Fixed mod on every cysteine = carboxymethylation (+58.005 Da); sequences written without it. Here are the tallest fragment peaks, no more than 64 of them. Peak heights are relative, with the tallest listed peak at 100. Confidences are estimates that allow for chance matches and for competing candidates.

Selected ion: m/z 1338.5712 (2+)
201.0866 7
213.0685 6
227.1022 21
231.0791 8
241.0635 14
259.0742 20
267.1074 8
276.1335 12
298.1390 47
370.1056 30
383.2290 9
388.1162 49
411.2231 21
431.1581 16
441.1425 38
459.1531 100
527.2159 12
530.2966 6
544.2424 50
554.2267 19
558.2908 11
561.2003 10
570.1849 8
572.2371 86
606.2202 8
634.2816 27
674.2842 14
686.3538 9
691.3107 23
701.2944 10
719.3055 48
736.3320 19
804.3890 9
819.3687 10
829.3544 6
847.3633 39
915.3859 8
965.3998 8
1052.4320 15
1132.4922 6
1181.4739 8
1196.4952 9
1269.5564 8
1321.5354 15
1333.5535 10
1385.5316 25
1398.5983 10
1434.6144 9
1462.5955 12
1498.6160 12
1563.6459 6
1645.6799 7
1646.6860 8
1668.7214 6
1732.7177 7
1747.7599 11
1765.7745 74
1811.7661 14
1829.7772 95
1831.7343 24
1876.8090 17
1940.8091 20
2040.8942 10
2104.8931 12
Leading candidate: CPEALFQPSFLGM(ox)ESCGIHETTF
Match confidence: near certain
Competing matches: none close
Chemical formula: C117H170N26O40S3
Backbone bonds with an ion: 15 of 22
Specificity: one end was not made by the enzyme
Order taken from the database: C1-P2, G12-M13, G17-I18, H19-F23
Ions assigned: internal EA 201.0866 | internal PE 227.1022 | a2 231.0791 | b2-H2O 241.0635 | b2 259.0742 | internal HE 267.1074 | internal FQ 276.1335 | internal PEA 298.1390 | b3-H2O 370.1056 | b3 388.1162 | internal PEAL 411.2231 | a4 431.1581 | b4-H2O 441.1425 | b4 459.1531 | a5 544.2424 | b5-H2O 554.2267 | internal PEALF 558.2908 | b5 572.2371 | y5 634.2816 | internal PEALFQ 686.3538 | a6 691.3107 | b6-H2O 701.2944 | b6 719.3055 | y7 804.3890 | a7 819.3687 | b7-H2O 829.3544 | b7 847.3633 | y16++ 915.3859 | y8 965.3998 | y9 1052.4320 | y10 1181.4739 | b21-H2O++ 1196.4952 | y12-CH4SO 1321.5354 | y12 1385.5316 | y13-CH4SO 1434.6144 | y13 1498.6160 | y14 1645.6799 | y14 isotope 1646.6860 | y15-CH4SO 1668.7214 | y15 1732.7177 | y16-CH4SO 1765.7745 | y16-H2O 1811.7661 | y16 1829.7772 | y17-NH3 1940.8091 | y18-CH4SO 2040.8942 | y18 2104.8931

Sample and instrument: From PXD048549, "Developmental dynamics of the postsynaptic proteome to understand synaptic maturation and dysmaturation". The study's record names Callithrix jacchus and Mus musculus. Conditions of this sample: health: normal; time: adult; extract: postsynaptic density fraction. Enzymatic digestion was performed using trypsin. MS/MS on Q Exactive HF-X, fragmentation by HCD.